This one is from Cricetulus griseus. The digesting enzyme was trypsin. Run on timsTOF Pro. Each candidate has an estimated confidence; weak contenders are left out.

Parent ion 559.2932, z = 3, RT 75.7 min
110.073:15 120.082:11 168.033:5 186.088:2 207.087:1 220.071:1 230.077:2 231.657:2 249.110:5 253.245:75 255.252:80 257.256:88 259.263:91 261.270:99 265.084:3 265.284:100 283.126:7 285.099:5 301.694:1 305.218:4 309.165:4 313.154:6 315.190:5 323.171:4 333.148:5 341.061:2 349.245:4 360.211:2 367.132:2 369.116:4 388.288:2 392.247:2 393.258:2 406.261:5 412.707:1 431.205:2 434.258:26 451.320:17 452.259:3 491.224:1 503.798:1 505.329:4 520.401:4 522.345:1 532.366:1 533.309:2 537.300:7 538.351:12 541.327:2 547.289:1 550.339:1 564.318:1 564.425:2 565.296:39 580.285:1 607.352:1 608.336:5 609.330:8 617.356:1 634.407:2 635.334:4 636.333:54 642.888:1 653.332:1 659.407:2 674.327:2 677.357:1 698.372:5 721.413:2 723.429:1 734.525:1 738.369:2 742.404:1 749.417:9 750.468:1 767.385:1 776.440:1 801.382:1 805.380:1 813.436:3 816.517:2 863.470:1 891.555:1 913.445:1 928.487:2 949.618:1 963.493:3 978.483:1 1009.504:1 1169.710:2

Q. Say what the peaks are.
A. 451.320 [y1] | 538.351 [y2] | 698.372 [y3] | 434.258 [b1] | 565.296 [b2] | 636.333 [b3] | 749.417 [b4] | 863.470 [b5] | 978.483 [b6] | 547.289 [b2-H2O] | 406.261 [a1] | 537.300 [a2] | 608.336 [a3]

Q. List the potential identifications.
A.
  (tmtpro)-EMAINDC(cam)SK(tmtpro) - confident